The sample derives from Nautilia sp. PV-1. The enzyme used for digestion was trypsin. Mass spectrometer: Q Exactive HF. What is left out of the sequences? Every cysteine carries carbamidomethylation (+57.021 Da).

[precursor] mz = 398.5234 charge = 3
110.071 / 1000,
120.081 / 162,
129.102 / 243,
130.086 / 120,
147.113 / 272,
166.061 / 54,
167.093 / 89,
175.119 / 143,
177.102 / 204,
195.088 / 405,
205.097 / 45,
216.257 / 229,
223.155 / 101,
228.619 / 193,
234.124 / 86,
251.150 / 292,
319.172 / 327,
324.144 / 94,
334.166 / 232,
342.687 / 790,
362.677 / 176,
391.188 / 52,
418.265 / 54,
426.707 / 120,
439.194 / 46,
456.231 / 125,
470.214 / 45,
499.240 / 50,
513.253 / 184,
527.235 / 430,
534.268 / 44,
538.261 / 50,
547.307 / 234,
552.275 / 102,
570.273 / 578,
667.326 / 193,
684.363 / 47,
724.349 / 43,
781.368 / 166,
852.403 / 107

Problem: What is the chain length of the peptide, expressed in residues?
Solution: Peptide length = 13 residues.

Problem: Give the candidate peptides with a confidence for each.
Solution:
1. HGFAGGPGGHGSR (prob. 99%)

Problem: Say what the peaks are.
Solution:
imm. H 110.07
imm. F 120.08
a2 167.09
y1 175.12
int(GF-CO) 177.10
b2 195.09
int(GF) 205.10
y4^2 228.62
y3 319.17
b3-H2O 324.14
y7^2 334.17
y8^2 362.68
y9^2 391.19
y10^2 426.71
y4 456.23
b5 470.21
a6 499.24
y5 513.25
b6 527.24
y6 570.27
y7 667.33
y8 724.35
y9 781.37
y10 852.40

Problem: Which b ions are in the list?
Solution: b2, b5 and b6.

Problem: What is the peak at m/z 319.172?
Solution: m/z 319.172 is assigned as y3, that is, the last 3 residues (GSR), charge 1+.

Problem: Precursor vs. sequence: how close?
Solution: The mass error is -0.2 ppm, as the calculated m/z is 398.5235.

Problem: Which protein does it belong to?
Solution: 50S ribosomal protein L3 (rplC, B9L6N3, Nautilia profundicola), residues 111 to 123.